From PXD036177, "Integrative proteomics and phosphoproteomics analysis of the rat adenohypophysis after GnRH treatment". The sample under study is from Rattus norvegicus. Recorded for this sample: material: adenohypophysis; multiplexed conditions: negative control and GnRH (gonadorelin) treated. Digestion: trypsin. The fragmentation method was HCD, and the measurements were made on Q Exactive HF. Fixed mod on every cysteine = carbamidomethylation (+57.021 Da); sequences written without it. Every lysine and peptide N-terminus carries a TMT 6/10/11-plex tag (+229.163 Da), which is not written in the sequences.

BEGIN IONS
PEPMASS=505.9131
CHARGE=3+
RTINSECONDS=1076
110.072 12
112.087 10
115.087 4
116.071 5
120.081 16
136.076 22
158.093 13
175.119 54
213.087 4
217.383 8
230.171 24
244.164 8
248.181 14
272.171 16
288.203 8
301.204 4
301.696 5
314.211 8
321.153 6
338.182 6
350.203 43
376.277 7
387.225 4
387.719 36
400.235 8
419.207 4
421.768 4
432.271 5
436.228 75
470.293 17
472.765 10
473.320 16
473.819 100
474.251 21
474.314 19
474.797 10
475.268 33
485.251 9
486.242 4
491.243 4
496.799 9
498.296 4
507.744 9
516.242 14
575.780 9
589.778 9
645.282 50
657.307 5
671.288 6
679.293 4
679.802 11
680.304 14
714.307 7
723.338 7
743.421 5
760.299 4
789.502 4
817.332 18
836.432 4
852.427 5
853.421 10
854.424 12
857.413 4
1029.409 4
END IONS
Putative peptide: TRPDGN[Deamidated]CFYR 99%
Modifications: deamidation on N6
Formula: C62[13C]4H99N18[15N]O20S
Calculated mass: 1514.7139 Da
Precursor error: +2.4 ppm
Share of listed intensity explained: 46%
Neutral mass: 1514.717 Da
Order taken from the database: T1-R2, P3-D4, G5-N6
Fragment matches: 112.087: R-NH3 immonium; 120.081: F immonium; 136.076: Y immonium; 158.093: y1-NH3; 175.119: y1; 213.087: int PD; 230.171: tag ion; 244.164: b2++; 321.153: y2-NH3; 338.182: y2; 350.203: b4++; 436.228: b6++; 470.293: b2-NH3; 485.251: y3; 516.242: b7++; 589.778: b8++; 645.282: y4; 817.332: y6; 854.424: b6-NH3; 1029.409: y8